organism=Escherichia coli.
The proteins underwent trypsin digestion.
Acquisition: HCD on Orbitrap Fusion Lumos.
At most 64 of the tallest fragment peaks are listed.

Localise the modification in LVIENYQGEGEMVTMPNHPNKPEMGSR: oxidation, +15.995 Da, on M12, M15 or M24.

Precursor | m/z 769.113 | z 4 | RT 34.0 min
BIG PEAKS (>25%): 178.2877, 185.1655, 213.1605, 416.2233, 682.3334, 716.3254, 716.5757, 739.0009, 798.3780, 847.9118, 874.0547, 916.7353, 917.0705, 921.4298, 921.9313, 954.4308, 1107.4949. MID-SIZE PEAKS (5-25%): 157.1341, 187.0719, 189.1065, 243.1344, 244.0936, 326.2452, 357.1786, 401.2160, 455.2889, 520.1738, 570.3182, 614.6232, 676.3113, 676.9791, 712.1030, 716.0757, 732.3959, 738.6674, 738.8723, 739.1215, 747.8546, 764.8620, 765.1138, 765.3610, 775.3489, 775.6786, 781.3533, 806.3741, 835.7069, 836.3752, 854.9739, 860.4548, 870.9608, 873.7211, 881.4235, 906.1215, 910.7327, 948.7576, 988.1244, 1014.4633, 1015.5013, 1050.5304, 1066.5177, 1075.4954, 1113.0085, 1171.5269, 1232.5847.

The modification is placed on M12, which gives LVIENYQGEGEM(ox)VTMPNHPNKPEMGSR. The ion evidence from y13 2+ at 747.8546, y14 2+ at 798.3780 and y15 2+ at 847.9118 matches a modified M12 and not a modification on M15. On the basis of y12 2+ at 682.3334, y14 2+ at 798.3780 and y15 2+ at 847.9118, the site that fits is M12, not M24.

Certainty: 0.99
Annotated peaks: 676.3113 is y6, 1015.5013 is y9, 682.3334 is y12 2+, 747.8546 is y13 2+, 798.3780 is y14 2+, 847.9118 is y15 2+, 921.4298 is y16 2+, 614.6232 is y16 3+, 1014.4633 is y18 2+, 1107.4949 is y20 2+, 738.6674 is y20 3+, 1171.5269 is y21 2+, 781.3533 is y21 3+, 835.7069 is y22 3+, 873.7211 is y23 3+, 916.7353 is y24 3+, 954.4308 is y25 3+, 716.0757 is y25 4+, 213.1605 is b2, 326.2452 is b3, 455.2889 is b4, 732.3959 is b6, 860.4548 is b7, 1232.5847 is b11, 1075.4954 is y20-CH4SO 2+, 185.1655 is a2, 764.8620 is prec-NH3 4+, 187.0719 is int(GE), 243.1344 is int(IE), 244.0936 is int(EN), 357.1786 is int(IEN), 716.3254 is y25 4+ isotope, 716.5757 is y25 4+ 2nd isotope, 739.0009 is y20 3+ isotope, 765.1138 is prec-NH3 4+ isotope, 765.3610 is prec-NH3 4+ 2nd isotope, 874.0547 is y23 3+ isotope, 917.0705 is y24 3+ isotope, 921.9313 is y16 2+ isotope